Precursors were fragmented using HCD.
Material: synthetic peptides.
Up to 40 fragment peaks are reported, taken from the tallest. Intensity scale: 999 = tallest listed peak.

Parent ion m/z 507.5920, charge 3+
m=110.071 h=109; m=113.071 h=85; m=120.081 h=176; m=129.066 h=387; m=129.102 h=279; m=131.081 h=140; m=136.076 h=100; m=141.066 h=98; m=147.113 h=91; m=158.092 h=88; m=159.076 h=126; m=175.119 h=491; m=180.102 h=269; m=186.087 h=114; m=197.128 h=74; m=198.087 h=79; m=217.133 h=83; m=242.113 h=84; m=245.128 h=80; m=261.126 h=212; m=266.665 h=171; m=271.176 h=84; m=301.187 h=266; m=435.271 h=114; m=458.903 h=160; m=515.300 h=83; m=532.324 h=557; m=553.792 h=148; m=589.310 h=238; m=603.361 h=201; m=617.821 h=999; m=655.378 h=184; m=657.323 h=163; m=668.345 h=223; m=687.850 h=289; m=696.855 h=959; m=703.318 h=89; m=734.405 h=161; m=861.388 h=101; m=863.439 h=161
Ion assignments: 175.119 y1+, 435.271 y3+, 532.324 y4+, 266.665 y4++, 603.361 y5+, 734.405 y6+, 863.439 y7+, 553.792 y9++, 589.310 y10++, 617.821 y11++, 668.345 y12++, 696.855 y13++, 129.066 b2+, 186.087 b3+, 271.176 y2-NH3+, 515.300 y4-NH3+, 687.850 y13-H2O++, 158.092 a3+, 131.081 internal-GT-CO, 141.066 internal-GT-H2O, 159.076 internal-GT, 217.133 internal-PF-CO, 245.128 internal-PF, 120.081 immonium F
Candidate: GAGTGASREMAPFLR [99%]
Error: -1.6 ppm
Share of listed intensity explained: 72%
Backbone bonds with an ion: 11 of 14
Observed mass: 1519.754 Da
Order not fixed by the main ion series: G1-A2, S7-R8, F13-L14